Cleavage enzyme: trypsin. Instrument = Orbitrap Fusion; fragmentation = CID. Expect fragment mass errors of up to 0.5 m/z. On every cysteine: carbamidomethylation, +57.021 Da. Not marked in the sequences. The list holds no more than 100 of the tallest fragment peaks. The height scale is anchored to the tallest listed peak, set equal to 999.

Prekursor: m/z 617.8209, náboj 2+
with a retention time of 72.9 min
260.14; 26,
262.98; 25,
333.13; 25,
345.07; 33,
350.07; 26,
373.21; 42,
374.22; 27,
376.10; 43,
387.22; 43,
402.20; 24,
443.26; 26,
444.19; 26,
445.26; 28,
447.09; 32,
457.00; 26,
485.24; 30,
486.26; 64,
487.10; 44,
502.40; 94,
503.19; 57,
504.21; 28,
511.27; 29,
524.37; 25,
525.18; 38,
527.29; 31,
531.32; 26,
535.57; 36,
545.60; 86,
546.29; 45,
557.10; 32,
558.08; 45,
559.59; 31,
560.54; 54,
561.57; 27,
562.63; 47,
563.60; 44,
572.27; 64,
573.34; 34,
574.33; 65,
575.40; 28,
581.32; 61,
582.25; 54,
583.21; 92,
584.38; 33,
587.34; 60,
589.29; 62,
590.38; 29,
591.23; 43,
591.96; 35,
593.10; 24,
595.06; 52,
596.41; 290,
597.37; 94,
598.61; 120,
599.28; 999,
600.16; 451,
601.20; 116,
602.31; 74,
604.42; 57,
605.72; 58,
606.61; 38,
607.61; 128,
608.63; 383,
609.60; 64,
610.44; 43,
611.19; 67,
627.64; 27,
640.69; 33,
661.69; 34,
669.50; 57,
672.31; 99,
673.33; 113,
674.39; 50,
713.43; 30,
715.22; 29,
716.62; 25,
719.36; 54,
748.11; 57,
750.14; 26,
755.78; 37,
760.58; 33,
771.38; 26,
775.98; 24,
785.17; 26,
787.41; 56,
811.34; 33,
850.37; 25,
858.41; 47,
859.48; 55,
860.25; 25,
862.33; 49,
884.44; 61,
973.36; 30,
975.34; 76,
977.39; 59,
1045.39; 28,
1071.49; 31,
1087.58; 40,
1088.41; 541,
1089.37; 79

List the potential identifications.
1. [Carbamyl]-TLDNDIM[Oxidation]LIK: 90%

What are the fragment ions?
| m/z | ion |
|---|---|
| 1088.41 | b9 |
| 608.63 | p-18^2 |
| 502.40 | y4-18 |
| 545.60 | y9^2 |
| 1089.37 | b9 13C |
| 975.34 | b8 |
| 977.39 | y8 |
| 345.07 | a3 |
| 715.22 | b6 |
| 260.14 | y2 |

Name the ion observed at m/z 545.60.
The ion y9^2 gives the peak at m/z 545.60; it corresponds to the last 9 residues (LDNDIMLIK), charge 2+.